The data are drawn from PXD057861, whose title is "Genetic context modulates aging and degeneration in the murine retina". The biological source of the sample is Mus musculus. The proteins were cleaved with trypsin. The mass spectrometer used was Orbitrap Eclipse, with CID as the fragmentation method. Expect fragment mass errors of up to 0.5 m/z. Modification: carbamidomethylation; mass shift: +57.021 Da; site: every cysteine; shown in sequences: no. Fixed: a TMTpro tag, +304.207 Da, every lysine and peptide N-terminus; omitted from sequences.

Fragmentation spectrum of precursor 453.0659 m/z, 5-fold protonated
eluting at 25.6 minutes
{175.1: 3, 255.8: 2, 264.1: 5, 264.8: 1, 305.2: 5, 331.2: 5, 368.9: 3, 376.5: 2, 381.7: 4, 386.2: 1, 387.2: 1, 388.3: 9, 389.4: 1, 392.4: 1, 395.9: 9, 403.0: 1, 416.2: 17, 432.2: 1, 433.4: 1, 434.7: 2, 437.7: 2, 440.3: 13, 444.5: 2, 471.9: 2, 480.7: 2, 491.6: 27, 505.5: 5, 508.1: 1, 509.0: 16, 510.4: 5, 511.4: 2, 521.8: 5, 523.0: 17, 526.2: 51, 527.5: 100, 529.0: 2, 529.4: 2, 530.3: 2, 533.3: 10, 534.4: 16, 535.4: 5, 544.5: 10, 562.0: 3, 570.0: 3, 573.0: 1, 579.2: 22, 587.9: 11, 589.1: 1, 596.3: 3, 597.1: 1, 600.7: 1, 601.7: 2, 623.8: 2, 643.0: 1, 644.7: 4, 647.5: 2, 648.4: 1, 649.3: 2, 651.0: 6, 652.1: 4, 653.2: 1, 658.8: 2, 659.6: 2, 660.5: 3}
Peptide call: AEREPEASQKPVRR
Conf.: 99%
PTMs: only the fixed ones
Chemical formula: C84[13C]14H167N27[15N]4O29
Calculated monoisotopic mass: 2260.2897 Da
Protein match: Protein 4.1 (Epb41, P48193)
Position in protein: 194-207
Observed mass: 2260.293 Da
Stretches of unproven order: A1-E2, R3-E4, P5-E6, A7-K10, P11-R14
Annotated peaks: b4(2+) = 395.9, y8(3+) = 416.2, y10(3+) = 491.6, b2 = 505.5, b6(2+) = 509.0, y4-17 = 510.4, y4-17 M+1 = 511.4, y4 = 527.5, b7(2+) or y6(2+) = 544.5, b8(2+) or y7(2+) = 587.9